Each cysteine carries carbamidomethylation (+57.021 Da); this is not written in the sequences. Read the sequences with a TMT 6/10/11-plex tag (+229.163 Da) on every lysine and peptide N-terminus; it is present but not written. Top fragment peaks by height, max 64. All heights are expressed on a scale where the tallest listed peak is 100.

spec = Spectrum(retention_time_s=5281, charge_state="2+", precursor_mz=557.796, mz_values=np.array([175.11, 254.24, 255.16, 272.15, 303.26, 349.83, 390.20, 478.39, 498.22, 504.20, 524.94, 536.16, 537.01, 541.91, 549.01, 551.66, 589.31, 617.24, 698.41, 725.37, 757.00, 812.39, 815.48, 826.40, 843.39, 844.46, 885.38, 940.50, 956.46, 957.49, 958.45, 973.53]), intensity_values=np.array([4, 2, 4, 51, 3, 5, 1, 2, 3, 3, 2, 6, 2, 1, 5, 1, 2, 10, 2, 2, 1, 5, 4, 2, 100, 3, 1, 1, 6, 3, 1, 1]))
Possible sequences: {"CNLPEPR": "98%"}
Modified residues: only the fixed ones
Theoretical neutral mass: 1113.5804 Da
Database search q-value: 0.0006
Precursor neutral mass: 1113.577 Da
Specificity: one end was not made by the enzyme
Order taken from the database: P4-E5
Annotation: 175.11 = y1, 254.24 = y2-H2O, 255.16 = y2-NH3, 272.15 = y2, 390.20 = b1, 498.22 = y4, 504.20 = b2, 549.01 = precursor-H2O(2+), 589.31 = a3, 617.24 = b3, 815.48 = a5, 826.40 = b5-NH3, 843.39 = b5, 844.46 = b5 13C, 940.50 = b6

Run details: The origin of the sample is Rattus norvegicus. Sample details: strain: Han Wistar (RjHan:WI); time: 12 weeks on diet; diet: CDAA and CSAA animals mixed in one TMT plex. enzyme=trypsin. MS2 spectra: CID, acquired on Orbitrap Fusion Lumos. Expect fragment mass errors of up to 0.5 m/z.